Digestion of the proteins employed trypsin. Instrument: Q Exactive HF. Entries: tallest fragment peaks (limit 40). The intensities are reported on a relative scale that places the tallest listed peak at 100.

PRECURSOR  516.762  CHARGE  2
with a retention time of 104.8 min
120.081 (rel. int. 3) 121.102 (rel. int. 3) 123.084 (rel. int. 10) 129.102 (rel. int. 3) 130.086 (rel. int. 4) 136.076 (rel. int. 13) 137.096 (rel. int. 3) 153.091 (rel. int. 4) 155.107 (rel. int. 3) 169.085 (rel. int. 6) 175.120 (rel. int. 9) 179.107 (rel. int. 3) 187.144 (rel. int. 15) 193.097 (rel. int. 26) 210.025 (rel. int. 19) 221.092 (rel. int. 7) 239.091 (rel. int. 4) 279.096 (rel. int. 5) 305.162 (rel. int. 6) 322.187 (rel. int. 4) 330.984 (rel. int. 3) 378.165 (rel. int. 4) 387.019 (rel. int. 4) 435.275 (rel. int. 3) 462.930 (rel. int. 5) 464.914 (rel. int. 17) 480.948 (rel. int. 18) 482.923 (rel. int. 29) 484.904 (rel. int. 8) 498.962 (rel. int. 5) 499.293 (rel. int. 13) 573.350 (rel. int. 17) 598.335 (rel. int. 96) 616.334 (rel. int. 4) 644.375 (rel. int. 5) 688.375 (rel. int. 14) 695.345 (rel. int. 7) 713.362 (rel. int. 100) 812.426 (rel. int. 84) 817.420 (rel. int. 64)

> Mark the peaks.
immonium F at 120.081, immonium Y at 136.076, y1 at 175.120, a2 at 193.097, b2 at 221.092, internal DY at 279.096, y2-NH3 at 305.162, y2 at 322.187, internal YVD at 378.165, y3 at 435.275, y4 at 598.335, y5-H2O at 695.345, y5 at 713.362, y6 at 812.426

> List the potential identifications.
GYVDYLFR [99%]